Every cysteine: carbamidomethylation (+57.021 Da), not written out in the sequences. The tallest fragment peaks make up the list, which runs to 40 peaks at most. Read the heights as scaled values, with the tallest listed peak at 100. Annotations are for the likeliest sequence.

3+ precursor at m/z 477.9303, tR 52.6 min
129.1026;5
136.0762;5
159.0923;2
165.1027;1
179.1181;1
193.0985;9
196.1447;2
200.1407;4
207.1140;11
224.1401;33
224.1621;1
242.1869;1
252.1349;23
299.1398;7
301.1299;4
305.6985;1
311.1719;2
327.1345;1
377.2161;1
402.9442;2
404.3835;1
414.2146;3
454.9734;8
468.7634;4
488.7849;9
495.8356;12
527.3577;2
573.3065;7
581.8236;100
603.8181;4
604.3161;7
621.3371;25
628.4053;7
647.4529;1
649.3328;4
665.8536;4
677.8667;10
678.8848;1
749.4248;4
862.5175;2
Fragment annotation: imm(W) 159.0923, internal LK 242.1869, b2-H2O 252.1349, internal WN 301.1299, y5++ 311.1719, y3 377.2161, internal LWN 414.2146, y8++ 488.7849, y9-NH3++ 573.3065, y9++ 581.8236, y5-NH3 604.3161, y5 621.3371, y7 862.5175
Putative peptide: [+42.0106]-NLWNLKPFTTR
Estimated confidence: 0.99
Mods: acetylation on the N-terminus
Elemental formula: C67H102N18O17
Error: +1.4 ppm
Matched intensity: 56%
Bond coverage: 5 of 10
Measured neutral mass: 1430.769 Da
Order not fixed by the main ion series: N1-L2, L5-K6, P7-F8, T9-R11

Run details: organism=Homo sapiens. Protease used: trypsin. Peptide fragmentation: HCD.